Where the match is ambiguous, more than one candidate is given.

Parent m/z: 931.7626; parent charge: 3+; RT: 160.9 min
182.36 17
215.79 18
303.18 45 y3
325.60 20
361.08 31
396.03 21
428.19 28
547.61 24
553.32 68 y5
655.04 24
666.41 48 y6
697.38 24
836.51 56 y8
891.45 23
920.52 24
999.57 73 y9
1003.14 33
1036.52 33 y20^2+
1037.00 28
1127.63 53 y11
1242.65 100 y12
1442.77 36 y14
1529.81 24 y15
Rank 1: WDSDM(ox)APDGWSSSIDGAYAVIHLAGR, probability 70% / W(ox)DSDMAPDGWSSSIDGAYAVIHLAGR, probability 20%
Too few site-determining ions to place the modification firmly.
Source protein: TIGR01777 family protein (CT0131, Q8KG37)
Protein positions: 52-77
Protein's organism: Chlorobaculum tepidum
Measured neutral mass: 2792.266 Da

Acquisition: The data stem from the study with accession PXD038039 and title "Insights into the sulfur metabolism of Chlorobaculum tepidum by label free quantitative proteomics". Derived from Chlorobaculum tepidum TLS. Conditions of this sample: material: whole cell lysate; time: 20 hours post incubation. Digestion: trypsin. Frag. method: HCD.